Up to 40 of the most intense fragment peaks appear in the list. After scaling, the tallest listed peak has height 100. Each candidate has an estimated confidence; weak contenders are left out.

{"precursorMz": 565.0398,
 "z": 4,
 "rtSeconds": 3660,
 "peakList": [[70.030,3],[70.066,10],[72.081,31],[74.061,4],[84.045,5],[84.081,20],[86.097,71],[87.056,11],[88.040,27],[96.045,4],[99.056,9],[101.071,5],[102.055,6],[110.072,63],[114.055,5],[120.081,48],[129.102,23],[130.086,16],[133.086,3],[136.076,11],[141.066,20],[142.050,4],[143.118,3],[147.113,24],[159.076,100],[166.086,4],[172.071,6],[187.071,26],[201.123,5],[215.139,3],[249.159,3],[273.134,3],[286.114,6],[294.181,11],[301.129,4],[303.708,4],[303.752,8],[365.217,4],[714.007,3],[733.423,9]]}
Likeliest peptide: DAGNNLHYLELFHGPTLAFK 90%
Formula: C105H153N27O29
Calculated monoisotopic mass: 2256.1328 Da
Mass error: -1.2 ppm
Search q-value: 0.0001
Measured neutral mass: 2256.130 Da
Stretches of unproven order: D1-A2, G3-H13, G14-L17
Marked peaks: 159.076 [a2+]; 86.097 [imm L/I]; 110.072 [imm H]; 120.081 [imm F]; 88.040 [a1+]; 187.071 [b2+]; 147.113 [y1+]; 129.102 [y1-H2O+]; 84.081 [imm K-NH3]; 130.086 [y1-NH3+]; 136.076 [imm Y]; 87.056 [imm N]; 294.181 [y2+]; 70.066 [imm P]; 733.423 [y7+]; 286.114 [int. GNN]; 172.071 [int. GN]; 102.055 [imm E]; 84.045 [imm E-H2O]; 301.129 [int. HY]; 365.217 [y3+]; 74.061 [y1++]; 273.134 [int. HY-CO]; 215.139 [int. TL]

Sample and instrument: Derived from Fructobacillus tropaeoli. Proteins were digested with trypsin. MS/MS on Q Exactive HF, fragmentation by HCD.